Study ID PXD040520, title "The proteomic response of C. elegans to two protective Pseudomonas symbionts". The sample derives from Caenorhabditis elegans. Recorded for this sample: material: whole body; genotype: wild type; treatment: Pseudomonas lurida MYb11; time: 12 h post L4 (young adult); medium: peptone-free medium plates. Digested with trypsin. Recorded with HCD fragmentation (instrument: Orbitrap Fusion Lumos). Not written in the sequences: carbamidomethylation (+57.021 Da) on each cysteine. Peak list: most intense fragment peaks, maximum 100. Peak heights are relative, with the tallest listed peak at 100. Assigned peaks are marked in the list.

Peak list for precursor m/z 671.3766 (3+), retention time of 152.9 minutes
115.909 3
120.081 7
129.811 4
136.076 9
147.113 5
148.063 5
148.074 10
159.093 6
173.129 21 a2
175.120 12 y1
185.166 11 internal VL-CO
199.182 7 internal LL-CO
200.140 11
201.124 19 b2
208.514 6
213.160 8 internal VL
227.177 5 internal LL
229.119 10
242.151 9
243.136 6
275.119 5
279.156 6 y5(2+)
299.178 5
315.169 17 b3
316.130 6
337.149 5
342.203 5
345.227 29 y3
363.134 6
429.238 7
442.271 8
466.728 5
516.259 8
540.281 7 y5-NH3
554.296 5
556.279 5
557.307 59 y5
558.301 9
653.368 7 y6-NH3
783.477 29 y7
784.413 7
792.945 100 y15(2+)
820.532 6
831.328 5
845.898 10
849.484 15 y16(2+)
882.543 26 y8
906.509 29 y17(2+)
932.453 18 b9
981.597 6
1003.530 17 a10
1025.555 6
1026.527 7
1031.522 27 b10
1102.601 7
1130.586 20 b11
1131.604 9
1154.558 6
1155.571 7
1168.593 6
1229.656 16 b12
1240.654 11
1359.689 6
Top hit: SLNLPAEANVVVLLPDGIR with a sodium ion in place of a proton (+21.982 Da); the site is not settled
Match confidence: 0.90
Taxon: Caenorhabditis elegans